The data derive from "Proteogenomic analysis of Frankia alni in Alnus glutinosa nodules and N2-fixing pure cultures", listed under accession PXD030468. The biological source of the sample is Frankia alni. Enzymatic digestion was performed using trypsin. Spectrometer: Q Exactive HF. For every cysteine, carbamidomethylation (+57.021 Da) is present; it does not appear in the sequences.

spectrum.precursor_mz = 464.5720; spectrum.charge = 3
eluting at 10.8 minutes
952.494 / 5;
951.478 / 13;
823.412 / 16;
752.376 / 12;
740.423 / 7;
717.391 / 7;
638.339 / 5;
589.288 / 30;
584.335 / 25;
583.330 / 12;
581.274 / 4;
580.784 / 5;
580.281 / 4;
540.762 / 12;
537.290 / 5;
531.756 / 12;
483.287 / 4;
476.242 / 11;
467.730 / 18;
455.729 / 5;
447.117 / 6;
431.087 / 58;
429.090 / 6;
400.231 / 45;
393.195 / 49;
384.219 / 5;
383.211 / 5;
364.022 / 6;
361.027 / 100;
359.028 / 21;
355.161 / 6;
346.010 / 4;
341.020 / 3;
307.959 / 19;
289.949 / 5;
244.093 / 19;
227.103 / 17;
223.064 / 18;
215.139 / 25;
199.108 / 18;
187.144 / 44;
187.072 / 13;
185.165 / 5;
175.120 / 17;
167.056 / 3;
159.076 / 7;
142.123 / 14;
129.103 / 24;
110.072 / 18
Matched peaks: 175.120 y1+ +R; 400.231 y3+ +PQ; 537.290 y4+ +H; 638.339 y5+ +T; 752.376 y6+ +N; 823.412 y7+ +A; 951.478 y8+ +Q; 476.242 y8++; 540.762 y9++ +E; 589.288 y10++ +P; 393.195 y10+++; 215.139 b2+ +IT; 467.730 y8-NH3++; 531.756 y9-H2O++; 580.281 y10-H2O++; 580.784 y10-NH3++; 187.144 a2+; 355.161 int. PEQ; 110.072 H immonium
Potential peptides:
- ITPEQANTHPQR (confidence 0.99)
PTMs: none
Calculated monoisotopic mass: 1390.6953 Da
Share of listed intensity explained: 44%
Cleavages seen: 9 of 11
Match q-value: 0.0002
Source protein: Serine/threonine specific protein phosphatase (pphA, Q0RB14)
Observed mass: 1390.694 Da
Order not shown by the fragments: I1-T2, P10-Q11